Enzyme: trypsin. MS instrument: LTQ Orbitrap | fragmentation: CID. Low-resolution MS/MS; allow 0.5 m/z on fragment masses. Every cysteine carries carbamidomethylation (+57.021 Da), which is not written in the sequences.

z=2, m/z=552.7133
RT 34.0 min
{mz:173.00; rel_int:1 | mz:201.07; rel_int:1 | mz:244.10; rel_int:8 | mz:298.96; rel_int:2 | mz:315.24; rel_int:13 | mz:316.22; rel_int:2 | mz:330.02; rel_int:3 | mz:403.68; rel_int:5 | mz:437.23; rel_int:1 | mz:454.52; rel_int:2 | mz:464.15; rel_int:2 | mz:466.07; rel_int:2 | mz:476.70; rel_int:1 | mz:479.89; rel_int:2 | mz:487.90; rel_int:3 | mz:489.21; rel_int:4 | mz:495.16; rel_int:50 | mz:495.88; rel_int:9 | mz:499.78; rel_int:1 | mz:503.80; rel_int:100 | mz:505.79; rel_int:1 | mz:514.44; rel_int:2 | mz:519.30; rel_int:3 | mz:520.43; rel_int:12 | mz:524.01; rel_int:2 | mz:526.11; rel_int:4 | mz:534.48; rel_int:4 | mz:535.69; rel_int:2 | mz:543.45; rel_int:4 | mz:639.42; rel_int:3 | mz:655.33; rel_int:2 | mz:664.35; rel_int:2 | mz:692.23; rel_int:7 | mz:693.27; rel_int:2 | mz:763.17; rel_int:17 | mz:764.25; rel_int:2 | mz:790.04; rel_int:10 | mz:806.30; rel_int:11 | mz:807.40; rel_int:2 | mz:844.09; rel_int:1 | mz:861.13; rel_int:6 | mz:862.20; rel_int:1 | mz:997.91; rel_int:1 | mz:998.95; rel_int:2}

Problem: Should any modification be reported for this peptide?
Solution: Yes, list phosphorylation on S1 and phosphorylation on S3.

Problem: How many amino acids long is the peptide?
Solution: Number of residues: 9.

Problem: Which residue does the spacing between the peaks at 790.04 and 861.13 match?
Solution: They sit 71.09 apart, and that matches alanine (A) (residue mass 71.04).

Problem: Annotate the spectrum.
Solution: 503.80 [precursor-H3PO4(2+)], 763.17 [b7-H3PO4], 315.24 [y3], 806.30 [y7], 790.04 [b6], 244.10 [y2], 692.23 [b6-H3PO4], 861.13 [b7], 403.68 [y7(2+)], 639.42 [y6], 298.96 [b2], 764.25 [b7-H3PO4 M+1], 807.40 [y7 M+1], 693.27 [b6-H3PO4 M+1], 201.07 [b2-H3PO4], 862.20 [b7 M+1]

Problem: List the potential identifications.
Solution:
1) S(+79.97)MS(+79.97)PNLAPK [98%]

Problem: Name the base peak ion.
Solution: You are looking at precursor-H3PO4(2+) at m/z 503.80, which corresponds to the whole peptide after loss of phosphoric acid.

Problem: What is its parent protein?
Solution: Pre-mRNA cleavage complex 2 protein Pcf11 (Pcf11, G3X9Z4), residues 510 to 518.

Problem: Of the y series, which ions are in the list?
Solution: y2, y3, y6 and y7.

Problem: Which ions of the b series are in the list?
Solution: b2, b6 and b7.